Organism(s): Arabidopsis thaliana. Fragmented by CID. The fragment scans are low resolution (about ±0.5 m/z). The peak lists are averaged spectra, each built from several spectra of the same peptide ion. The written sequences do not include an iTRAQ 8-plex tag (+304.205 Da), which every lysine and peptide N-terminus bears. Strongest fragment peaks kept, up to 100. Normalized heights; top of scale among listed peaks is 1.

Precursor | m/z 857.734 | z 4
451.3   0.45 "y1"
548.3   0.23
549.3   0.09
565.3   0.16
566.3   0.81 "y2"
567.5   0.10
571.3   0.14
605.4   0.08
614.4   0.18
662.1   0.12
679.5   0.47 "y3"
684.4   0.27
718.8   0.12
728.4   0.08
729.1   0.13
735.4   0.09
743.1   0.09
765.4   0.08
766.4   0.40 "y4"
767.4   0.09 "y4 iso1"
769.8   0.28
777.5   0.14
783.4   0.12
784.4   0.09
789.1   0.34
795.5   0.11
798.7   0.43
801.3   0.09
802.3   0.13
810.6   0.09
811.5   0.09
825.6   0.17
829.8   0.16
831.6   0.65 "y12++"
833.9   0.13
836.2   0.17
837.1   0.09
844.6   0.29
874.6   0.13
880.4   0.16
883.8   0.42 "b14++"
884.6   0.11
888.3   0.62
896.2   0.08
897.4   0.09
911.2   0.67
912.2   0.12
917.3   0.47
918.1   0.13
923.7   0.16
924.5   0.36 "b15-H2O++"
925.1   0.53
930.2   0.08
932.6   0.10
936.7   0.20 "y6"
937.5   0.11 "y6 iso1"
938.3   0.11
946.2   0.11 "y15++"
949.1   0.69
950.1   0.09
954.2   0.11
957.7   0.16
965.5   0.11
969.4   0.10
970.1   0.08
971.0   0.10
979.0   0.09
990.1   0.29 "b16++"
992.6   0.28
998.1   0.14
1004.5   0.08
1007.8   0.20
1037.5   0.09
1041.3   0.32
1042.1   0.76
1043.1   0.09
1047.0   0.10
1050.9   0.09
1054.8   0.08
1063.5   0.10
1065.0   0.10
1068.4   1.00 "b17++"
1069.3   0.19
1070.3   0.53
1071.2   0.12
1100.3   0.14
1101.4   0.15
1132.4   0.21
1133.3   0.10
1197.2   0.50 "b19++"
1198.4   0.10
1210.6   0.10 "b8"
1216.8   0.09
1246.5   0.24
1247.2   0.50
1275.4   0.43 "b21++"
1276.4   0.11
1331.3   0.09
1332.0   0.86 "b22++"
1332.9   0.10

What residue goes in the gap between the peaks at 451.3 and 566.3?
Measured gap 115.0 versus residue mass 115.0: a match to aspartate (D).

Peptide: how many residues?
26 residues in total.

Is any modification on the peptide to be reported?
No.

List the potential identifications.
* SQYLDDIAILTGATVIREEVGLSLDK, probability 99%

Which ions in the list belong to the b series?
b8, b14, b16, b17, b19, b21 and b22.

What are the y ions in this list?
y1, y2, y3, y4, y6, y12 and y15.